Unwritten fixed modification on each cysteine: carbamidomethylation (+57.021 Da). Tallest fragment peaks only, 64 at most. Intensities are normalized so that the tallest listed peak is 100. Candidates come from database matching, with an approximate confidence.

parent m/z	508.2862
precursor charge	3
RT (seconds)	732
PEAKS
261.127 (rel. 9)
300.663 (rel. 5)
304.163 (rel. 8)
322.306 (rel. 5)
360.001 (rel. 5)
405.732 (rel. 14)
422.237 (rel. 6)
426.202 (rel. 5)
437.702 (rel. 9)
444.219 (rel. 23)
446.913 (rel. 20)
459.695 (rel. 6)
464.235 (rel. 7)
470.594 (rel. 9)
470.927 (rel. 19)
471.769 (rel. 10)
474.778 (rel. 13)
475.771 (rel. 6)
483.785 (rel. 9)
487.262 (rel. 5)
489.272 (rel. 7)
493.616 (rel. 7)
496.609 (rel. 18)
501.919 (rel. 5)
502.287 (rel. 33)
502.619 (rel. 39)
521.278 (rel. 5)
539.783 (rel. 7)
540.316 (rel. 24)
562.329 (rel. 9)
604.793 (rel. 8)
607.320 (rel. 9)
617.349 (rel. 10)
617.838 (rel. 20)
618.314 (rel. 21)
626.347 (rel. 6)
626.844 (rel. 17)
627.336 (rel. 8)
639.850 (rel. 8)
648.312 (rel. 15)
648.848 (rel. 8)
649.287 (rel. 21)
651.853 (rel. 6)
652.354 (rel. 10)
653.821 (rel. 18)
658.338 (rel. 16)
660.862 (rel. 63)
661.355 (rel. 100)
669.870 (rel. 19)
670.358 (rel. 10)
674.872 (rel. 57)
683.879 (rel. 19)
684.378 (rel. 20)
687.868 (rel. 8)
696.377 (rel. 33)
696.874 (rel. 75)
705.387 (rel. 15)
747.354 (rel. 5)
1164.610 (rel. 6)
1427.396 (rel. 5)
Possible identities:
1. LASGVERPLRPGDR - 99%
Molecular formula: C64H111N23O20
Calculated monoisotopic mass: 1521.8376 Da
Precursor mass error: -0.5 ppm
Cleavages seen: 9 of 13
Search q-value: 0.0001
Protein: FHA domain protein (MXAN_3203, Q1D7G9)
Residues: 361-374
Precursor neutral mass: 1521.837 Da
Peak identities:
ion	m/z
y5++	300.66
b8++	405.73
y4-H2O	426.20
y4	444.22
y12+++	446.91
y13+++	470.59
y8-H2O++	474.78
y8++	483.79
prec-H2O+++	502.29
prec-NH3+++	502.62
y9-NH3++	539.78
b10++	540.32
b12++	617.35
y11-NH3++	617.84
y11++	626.35
y12-H2O++	660.86
y12-NH3++	661.36
y12++	669.87
b13++	674.87
b7-NH3	696.38
y13-NH3++	696.87
y13++	705.39

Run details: The sample material stems from Myxococcus xanthus DK 1622. Sample conditions: strain: DK1622 background; material: cells. Digestion protease: trypsin. Setup: Orbitrap Exploris 480, HCD.